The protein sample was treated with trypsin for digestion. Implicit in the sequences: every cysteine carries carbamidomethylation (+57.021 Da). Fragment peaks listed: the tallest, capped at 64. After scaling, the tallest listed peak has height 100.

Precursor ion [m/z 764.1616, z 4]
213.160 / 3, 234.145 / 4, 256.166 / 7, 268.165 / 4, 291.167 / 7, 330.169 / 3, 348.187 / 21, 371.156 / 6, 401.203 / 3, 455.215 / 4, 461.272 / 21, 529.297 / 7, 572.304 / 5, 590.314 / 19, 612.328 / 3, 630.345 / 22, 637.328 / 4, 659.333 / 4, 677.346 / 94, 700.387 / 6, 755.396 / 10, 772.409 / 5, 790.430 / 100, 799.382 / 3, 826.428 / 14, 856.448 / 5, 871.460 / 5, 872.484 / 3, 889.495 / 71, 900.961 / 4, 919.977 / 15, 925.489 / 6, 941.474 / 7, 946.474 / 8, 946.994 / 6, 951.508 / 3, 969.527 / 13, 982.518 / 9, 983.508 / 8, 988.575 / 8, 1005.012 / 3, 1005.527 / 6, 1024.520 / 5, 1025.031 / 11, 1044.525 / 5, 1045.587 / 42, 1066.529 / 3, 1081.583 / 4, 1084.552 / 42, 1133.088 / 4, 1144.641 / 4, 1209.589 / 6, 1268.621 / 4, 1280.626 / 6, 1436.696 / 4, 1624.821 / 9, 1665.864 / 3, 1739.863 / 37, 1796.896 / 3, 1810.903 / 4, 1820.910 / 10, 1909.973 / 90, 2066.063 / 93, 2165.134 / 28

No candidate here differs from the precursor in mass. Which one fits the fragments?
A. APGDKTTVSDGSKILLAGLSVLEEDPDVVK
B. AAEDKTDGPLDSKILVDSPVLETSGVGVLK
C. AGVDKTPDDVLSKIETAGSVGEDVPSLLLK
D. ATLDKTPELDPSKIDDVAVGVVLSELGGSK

D fits best.

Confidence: 99%
Annotated peaks: 234.145: y2, 291.167: y3, 348.187: y4, 461.272: y5, 590.314: y6, 677.346: y7, 790.430: y8, 889.495: y9, 988.575: y10, 1045.587: y11, 1144.641: y12, 401.203: b4, 529.297: b5, 630.345: b6, 856.448: b8, 969.527: b9, 1084.552: b10, 1268.621: b12, 1624.821: b15, 1739.863: b16, 919.977: b17^2+, 1909.973: b18, 637.328: b18^3+, 1005.012: b19^2+, 2066.063: b20, 2165.134: b21, 755.396: b22^3+, 572.304: y6-H2O, 659.333: y7-H2O, 330.169: y7-H2O^2+, 772.409: y8-H2O, 268.165: b3-H2O, 612.328: b6-H2O, 951.508: b9-H2O, 1066.529: b10-H2O, 1820.910: b17-H2O, 946.474: b18-H2O^2+, 1024.520: b20-H2O^2+, 1025.031: b20-NH3^2+, 213.160: internal-VL, 256.166: internal-VGV, 455.215: internal-PELD